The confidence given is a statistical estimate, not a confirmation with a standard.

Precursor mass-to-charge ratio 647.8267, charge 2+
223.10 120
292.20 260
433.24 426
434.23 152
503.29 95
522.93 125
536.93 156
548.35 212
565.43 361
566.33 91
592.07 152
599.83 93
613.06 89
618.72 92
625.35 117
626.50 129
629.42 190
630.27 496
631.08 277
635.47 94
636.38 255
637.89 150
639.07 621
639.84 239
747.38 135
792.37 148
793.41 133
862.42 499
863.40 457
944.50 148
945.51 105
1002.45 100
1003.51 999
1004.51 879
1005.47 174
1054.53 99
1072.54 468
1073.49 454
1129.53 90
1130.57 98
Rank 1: KYPGGPFDPLGF, 0.99
Modified residues: none; Elemental formula: C64H87N13O16; Theoretical neutral mass: 1293.6394 Da; Intensity explained: 49%; Bonds covered: 6 of 11; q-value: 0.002; Source protein: Chlorophyll a-b binding protein, chloroplastic (KP509_07G087800, A0A8T2UIZ2); Position in protein: 169-180; Stretches of unproven order: K1-Y2, P3-G5, P6-F7, P9-L10
Fragment assignments:
223.10: y2
292.20: b2
433.24: y4
434.23: y4 isotope
503.29: b5
536.93: b10++
548.35: y5
565.43: b11++
639.07: precursor-H2O++
747.38: b7
792.37: y7
862.42: b8
1003.51: y10
1054.53: b10-H2O
1072.54: b10
1129.53: b11

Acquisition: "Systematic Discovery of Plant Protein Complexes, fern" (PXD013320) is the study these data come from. Organism of origin: Ceratopteris richardii. Recorded for this sample: run type: fraction series; material: frond extract; extract: native extract, size exclusion chromatography. Enzyme used for proteolysis: trypsin. Instrument used: Orbitrap Fusion. Fragment tolerance: 0.5 m/z.